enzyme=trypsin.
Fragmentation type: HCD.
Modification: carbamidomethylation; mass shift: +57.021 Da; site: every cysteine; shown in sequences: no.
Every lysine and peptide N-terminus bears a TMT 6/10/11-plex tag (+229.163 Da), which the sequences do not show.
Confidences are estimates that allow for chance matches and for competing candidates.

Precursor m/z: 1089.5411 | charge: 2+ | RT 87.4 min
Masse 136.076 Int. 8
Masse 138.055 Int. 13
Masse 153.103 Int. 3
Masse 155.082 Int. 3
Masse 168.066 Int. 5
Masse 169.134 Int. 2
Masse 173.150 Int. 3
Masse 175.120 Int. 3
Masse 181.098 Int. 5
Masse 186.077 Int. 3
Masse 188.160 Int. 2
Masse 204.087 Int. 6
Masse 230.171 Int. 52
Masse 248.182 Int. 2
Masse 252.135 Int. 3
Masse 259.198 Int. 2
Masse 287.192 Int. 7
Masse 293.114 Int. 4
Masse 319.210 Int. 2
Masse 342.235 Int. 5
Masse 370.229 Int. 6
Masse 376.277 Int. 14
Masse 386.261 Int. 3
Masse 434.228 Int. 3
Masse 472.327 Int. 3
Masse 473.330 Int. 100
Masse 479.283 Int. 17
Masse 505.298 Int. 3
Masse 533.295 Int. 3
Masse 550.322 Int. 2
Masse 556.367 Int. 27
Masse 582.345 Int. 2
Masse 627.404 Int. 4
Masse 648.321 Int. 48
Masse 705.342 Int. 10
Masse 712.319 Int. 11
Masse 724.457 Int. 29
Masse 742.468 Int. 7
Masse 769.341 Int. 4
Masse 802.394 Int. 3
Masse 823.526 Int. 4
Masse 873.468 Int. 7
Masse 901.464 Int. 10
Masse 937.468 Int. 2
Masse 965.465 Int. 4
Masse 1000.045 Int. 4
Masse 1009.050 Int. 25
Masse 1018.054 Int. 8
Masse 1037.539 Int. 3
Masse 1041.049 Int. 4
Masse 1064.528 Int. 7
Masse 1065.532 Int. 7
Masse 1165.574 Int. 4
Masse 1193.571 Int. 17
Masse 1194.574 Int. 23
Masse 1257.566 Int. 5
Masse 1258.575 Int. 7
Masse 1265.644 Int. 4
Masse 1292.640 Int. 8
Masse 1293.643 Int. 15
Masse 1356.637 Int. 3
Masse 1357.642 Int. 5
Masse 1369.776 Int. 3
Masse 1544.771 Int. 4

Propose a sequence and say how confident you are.
GM(+15.99)YDGPVYEVPAT(+79.97)PK
Reliability: 0.99

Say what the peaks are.
y2: 473.330
intact tag: 230.171
b4-CH4SO: 648.321
y5-H3PO4: 724.457
y3-H3PO4: 556.367
b9-CH4SO M+1: 1194.574
b9-CH4SO: 1193.571
y1: 376.277
b4: 712.319
b7-CH4SO: 901.464
b5-CH4SO: 705.342
b10-CH4SO: 1292.640
imm. Y: 136.076
b9 M+1: 1258.575
b1: 287.192
b8-CH4SO M+1: 1065.532
b8-CH4SO: 1064.528
b2-CH4SO: 370.229
b9: 1257.566
y6-H3PO4: 823.526
y4-H3PO4: 627.404
b5: 769.341
b7: 965.465
int. YE: 293.114
b3-CH4SO: 533.295
b2: 434.228
b6-CH4SO: 802.394
int. GP: 155.082
b10: 1356.637
a1: 259.198
a7: 937.468